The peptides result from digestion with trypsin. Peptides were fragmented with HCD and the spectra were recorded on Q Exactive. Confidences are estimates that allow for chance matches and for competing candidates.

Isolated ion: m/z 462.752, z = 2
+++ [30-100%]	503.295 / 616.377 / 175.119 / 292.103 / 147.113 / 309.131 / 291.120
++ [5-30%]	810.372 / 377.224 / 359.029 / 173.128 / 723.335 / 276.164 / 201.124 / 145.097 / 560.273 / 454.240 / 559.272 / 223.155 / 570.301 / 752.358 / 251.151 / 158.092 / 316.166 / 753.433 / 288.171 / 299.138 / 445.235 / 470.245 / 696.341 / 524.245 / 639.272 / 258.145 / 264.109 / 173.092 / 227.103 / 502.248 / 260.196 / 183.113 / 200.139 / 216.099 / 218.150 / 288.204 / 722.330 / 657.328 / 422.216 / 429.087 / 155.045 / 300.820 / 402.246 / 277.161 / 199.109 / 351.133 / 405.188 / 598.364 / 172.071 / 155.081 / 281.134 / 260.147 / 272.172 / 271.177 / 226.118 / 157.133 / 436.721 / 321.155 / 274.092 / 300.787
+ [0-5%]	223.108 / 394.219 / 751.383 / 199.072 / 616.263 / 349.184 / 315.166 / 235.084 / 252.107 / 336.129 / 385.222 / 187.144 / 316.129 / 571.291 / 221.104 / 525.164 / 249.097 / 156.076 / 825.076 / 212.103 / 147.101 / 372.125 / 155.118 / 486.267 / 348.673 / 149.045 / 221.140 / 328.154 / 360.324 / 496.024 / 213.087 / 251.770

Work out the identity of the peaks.
175.119: y1 +R | 288.204: y2 +L | 402.246: y3 +N | 503.295: y4 +T | 616.377: y5 +L | 753.433: y6 +H | 377.224: y6++ | 172.071: b2 +GN | 309.131: b3 +H | 422.216: b4 +L | 158.092: y1-NH3 | 271.177: y2-NH3 | 385.222: y3-NH3 | 486.267: y4-NH3 | 598.364: y5-H2O | 155.045: b2-NH3 | 291.120: b3-H2O | 292.103: b3-NH3 | 405.188: b4-NH3 | 281.134: a3 | 394.219: a4 | 454.240: prec-NH3++ | 216.099: internal-TN | 223.155: internal-HL-CO | 251.151: internal-HL | 252.107: internal-NH

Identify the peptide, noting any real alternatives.
1. GNHLTNLR (99%)

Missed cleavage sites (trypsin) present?
The peptide contains none.

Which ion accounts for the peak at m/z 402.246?
The ion observed at m/z 402.246 is y3. It represents the last 3 residues (NLR), charge 1+.